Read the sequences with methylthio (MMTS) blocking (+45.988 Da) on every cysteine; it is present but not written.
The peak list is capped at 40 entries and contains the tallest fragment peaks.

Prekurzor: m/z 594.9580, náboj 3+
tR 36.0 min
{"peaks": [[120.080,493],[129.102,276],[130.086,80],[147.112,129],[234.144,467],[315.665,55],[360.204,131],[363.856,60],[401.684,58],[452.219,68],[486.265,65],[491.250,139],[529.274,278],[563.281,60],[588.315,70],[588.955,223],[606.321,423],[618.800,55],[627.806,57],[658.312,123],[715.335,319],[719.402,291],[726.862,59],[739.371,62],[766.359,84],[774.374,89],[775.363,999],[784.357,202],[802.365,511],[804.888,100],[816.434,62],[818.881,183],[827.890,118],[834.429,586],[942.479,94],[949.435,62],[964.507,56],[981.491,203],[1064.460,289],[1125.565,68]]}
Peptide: ARSVDEGSFDITRDSK (secure)
Elemental formula: C73H119N23O29 | Calculated monoisotopic mass: 1781.8544 Da | Mass error: -1.3 ppm | Explained intensity: 91% | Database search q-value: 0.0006 | Precursor neutral mass: 1781.852 Da | Order not shown by the fragments: A1-D5, T12-D14
Fragment matches: b14++ (775.363) | y7 (834.429) | b8 (802.365) | imm(F) (120.080) | y2 (234.144) | y5 (606.321) | b7 (715.335) | y6 (719.402) | b10 (1064.460) | b5 (529.274) | y1-H2O (129.102) | parent-H2O+++ (588.955) | y8 (981.491) | b8-H2O (784.357) | b15++ (818.881) | y8++ (491.250) | y6++ (360.204) | y1 (147.112) | b6 (658.312) | a8 (774.374) | b14-H2O++ (766.359) | y1-NH3 (130.086) | y5-H2O (588.315) | y10 (1125.565) | int DITR (486.265) | b9 (949.435) | y10++ (563.281) | b8++ (401.684) | y11++ (627.806) | y11-H2O++ (618.800)

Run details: Peptides were generated by digestion with trypsin. Fragment ions were generated by HCD.